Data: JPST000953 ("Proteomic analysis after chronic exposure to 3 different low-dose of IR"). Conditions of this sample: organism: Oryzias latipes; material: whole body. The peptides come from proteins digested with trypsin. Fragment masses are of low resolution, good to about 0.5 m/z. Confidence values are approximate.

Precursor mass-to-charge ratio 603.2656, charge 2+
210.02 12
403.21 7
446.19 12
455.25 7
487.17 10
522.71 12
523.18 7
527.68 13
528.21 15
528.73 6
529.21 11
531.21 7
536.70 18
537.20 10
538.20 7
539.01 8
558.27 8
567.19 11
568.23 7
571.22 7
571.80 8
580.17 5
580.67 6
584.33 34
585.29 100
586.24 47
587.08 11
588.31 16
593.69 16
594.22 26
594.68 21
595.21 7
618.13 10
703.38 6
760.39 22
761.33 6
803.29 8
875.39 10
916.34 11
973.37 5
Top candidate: AGDSDGDGKIGVD
Match probability: 0.99
Formula: C47H76N14O23
Theoretical neutral mass: 1204.5208 Da
Error: -3.4 ppm
Share of listed intensity explained: 32%
Backbone bonds with an ion: 9 of 12
Neutral mass: 1204.517 Da
Residues the ladder does not order: A1-S4
Ion assignments: 403.21 y4, 446.19 b5, 487.17 b11^2, 531.21 y5, 536.70 b12^2, 571.22 y6-NH3, 588.31 y6, 594.22 precursor-H2O^2, 618.13 b7, 703.38 y7, 760.39 y8, 761.33 y8 13C, 803.29 b9, 875.39 y9, 916.34 b10, 973.37 b11